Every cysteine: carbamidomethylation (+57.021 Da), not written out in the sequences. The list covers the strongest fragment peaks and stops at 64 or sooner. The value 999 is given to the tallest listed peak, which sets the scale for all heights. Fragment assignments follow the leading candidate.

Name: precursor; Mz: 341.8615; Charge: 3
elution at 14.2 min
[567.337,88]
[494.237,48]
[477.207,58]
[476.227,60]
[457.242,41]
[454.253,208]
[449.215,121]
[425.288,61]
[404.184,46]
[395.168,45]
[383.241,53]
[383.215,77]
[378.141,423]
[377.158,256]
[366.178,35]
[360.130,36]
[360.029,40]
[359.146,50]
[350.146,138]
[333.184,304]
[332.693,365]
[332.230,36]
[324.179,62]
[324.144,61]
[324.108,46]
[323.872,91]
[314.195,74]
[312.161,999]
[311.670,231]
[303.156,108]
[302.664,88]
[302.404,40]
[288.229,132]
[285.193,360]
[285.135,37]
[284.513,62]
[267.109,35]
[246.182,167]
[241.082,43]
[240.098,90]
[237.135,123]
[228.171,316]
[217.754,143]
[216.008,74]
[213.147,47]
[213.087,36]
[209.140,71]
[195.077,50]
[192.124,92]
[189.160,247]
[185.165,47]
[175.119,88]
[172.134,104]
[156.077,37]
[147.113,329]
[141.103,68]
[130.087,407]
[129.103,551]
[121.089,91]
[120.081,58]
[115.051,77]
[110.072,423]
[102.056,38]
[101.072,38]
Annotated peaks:
110.072,immonium H
175.119,y(1)
383.215,y(3)
454.253,y(4)
457.242,b(3)
567.337,y(5)
Peptide call: DK[GG]VLAAHR
Posterior probability: 0.55
Measured neutral mass: 1022.563 Da

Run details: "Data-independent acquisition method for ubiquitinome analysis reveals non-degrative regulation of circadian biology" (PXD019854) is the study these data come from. Species sampled: Homo sapiens. Recorded for this sample: strain: U2OS; material: cells; treatment: MG132 (proteasome inhibitor); dose: 10 µM; time: 4 h; medium: DMEM with 10% fetal bovine serum; extract: diGly (K-ε-GG) antibody enrichment; fraction: pool P2. The digestion used trypsin. Acquired on Q Exactive with HCD.